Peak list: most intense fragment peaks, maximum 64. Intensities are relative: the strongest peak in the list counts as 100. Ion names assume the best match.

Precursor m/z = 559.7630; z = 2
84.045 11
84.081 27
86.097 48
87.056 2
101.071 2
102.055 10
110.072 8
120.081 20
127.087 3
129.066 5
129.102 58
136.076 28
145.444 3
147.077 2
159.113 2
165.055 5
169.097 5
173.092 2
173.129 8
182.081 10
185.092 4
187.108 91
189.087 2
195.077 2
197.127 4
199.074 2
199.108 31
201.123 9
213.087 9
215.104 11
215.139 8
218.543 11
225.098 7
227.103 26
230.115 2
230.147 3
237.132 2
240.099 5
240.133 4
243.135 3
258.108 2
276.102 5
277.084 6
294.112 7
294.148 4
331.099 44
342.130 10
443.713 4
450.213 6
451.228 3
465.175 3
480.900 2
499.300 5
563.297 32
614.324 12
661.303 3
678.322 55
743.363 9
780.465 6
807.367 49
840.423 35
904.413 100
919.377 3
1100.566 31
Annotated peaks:
84.045: imm(E-H2O)
86.097: imm(L/I)
101.071: imm(Q)
102.055: imm(E)
187.108: a2
197.127: int VP
199.108: int PE-CO
215.104: b2
227.103: int PE
230.115: y2-CH4SO
276.102: y2-H2O
277.084: y2-NH3
294.112: y2
294.148: b3-H2O
342.130: int PED
443.713: y7-H2O++
450.213: y3
499.300: y4-CH4SO
563.297: y4
614.324: y5-CH4SO
661.303: y5-NH3
678.322: y5
743.363: y6-CH4SO
807.367: y6
840.423: y7-CH4SO
904.413: y7
Sequences that fit: {"DVPEDLRQM[+15.9949]": "99%"}
Mods: oxidation on M9; Chemical formula: C45H75N13O18S; Calculated monoisotopic mass: 1117.5074 Da; Mass error: +3.6 ppm; Intensity explained: 62%; Bond coverage: 6 of 8; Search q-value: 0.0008

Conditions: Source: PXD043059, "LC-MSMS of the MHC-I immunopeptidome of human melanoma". The material is from Homo sapiens. Experimental condition: extract: MHC class I immunoprecipitated peptides. These are peptides measured without any protease digest. Spectra were acquired on orbitrap.